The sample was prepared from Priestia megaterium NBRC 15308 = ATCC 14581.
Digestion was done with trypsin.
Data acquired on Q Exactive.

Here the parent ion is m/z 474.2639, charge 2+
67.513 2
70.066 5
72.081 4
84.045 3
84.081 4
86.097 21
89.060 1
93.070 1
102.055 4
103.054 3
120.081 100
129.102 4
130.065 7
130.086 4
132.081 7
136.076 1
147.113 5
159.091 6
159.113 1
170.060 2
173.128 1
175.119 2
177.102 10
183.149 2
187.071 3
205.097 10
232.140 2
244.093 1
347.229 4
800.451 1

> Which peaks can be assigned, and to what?
147.11  y(1) +K
347.23  y(3) +SL
800.45  y(8)
205.10  b(2) +FG
129.10  y(1)-H2O
130.09  y(1)-NH3
177.10  a(2)
187.07  internal-GE
244.09  internal-GEG
70.07  immonium P
84.05  immonium E-H2O
84.08  immonium K-NH3
86.10  immonium L/I
102.06  immonium E
120.08  immonium F

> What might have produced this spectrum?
{"FGEGPISLK": 0.99}

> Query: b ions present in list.
b2.

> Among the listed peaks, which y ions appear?
y1, y3 and y8.

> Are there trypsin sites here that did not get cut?
None.